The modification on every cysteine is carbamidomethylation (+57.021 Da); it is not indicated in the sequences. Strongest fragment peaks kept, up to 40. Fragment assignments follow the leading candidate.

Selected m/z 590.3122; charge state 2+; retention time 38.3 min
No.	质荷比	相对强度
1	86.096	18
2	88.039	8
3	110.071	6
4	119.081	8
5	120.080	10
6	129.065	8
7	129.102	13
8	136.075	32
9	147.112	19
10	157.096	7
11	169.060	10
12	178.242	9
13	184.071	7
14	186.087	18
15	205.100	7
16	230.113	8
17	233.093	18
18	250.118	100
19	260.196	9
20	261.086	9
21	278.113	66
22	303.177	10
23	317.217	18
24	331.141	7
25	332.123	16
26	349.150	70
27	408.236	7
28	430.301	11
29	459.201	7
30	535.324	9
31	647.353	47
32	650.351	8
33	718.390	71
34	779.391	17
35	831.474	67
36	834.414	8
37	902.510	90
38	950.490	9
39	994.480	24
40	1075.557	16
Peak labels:
147.112	y1 +K
260.196	y2 +I
317.217	y3 +G
430.301	y4 +I
647.353	y6 +GC
718.390	y7 +A
831.474	y8 +L
902.510	y9 +A
278.113	b2 +NY
349.150	b3 +A
129.102	y1-H2O
261.086	b2-NH3
331.141	b3-H2O
332.123	b3-NH3
250.118	a2
129.065	AG internal
86.096	Imm-L/I
136.075	Imm-Y
Putative peptide: NYALAGCIGIK (confidence 99%)
Modified residues: only the fixed ones; Molecular formula: C52H86N14O15S; Error: -1.6 ppm; Matched intensity: 74%; Order taken from the database: N1-Y2, G6-C7

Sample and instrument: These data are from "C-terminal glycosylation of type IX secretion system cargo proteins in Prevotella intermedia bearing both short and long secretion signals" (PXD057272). Material from Prevotella intermedia ATCC 25611 = DSM 20706 was analysed. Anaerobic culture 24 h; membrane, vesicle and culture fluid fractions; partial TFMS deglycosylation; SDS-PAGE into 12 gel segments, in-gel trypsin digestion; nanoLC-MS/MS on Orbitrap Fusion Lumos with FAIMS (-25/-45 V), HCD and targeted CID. Recorded for this sample: strain: ATCC 25611; medium: brain-heart infusion and tryptic soy broth with hemin, vitamin K and cysteine; time: 24 h growth. Digest: trypsin. Note that the data were acquired on Orbitrap Fusion Lumos with HCD fragmentation.